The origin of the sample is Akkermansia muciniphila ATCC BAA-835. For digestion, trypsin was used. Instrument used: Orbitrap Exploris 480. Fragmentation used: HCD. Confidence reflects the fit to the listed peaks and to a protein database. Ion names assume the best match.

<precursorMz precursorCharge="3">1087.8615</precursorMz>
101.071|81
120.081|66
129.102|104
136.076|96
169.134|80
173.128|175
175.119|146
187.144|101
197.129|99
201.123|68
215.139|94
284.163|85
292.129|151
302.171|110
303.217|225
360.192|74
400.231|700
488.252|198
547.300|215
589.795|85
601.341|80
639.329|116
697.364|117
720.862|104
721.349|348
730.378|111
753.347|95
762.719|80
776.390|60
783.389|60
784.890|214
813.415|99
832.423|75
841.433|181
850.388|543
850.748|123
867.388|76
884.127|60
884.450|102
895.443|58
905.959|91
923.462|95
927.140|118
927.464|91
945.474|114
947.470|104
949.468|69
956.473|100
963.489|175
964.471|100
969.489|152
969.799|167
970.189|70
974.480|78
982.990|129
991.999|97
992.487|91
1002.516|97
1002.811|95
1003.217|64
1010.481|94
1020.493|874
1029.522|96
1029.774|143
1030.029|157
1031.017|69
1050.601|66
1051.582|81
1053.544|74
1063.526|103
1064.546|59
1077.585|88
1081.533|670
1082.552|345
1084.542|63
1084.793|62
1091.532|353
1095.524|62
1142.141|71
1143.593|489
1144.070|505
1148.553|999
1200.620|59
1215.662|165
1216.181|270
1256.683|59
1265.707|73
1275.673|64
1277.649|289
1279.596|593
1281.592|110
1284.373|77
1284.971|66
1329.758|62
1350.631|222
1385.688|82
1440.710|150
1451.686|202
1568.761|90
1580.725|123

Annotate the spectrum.
y1 +R = 175.119, y4 +PGA = 400.231, y5 +F = 547.300, y6 +C[Propionamide] = 721.349, y7 +E = 850.388, y9 +GI = 1020.493, y10 +A = 1091.532, y11 +G = 1148.553, y12 +M = 1279.596, y13 +A = 1350.631, y14 +T = 1451.686, y15 +E = 1580.725, b2 +TL = 215.139, b6 = 697.364, b8 +PE = 923.462, b9 +S = 1010.481, b10 +A = 1081.533, b11++ +P = 589.795, b12 +V = 1277.649, b12++ = 639.329, b13 +Y = 1440.710, b13++ = 720.862, b14 +Q = 1568.761, b14++ = 784.890, b15++ +L = 841.433, b16++ +E = 905.959, b17++ +T = 956.473, b18++ +A = 991.999, b2-H2O = 197.129, b9-H2O = 992.487, b10-H2O = 1063.526, b15-H2O++ = 832.423, b17-H2O++ = 947.470, b18-H2O++ = 982.990, a2 = 187.144, int YQ = 292.129, int PVY = 360.192, int PVYQ = 488.252, int PVYQLE = 730.378, immonium Q = 101.071, immonium F = 120.081, immonium Y = 136.076

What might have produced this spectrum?
TLNPRDPESAPVYQLETAMGAGIEC[Propionamide]FPGAR - fairly high

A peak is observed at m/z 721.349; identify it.
m/z 721.349: y6, the last 6 residues (CFPGAR), charge 1+.

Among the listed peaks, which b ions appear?
b2, b6, b8, b9, b10, b11, b12, b13, b14, b15, b16, b17 and b18.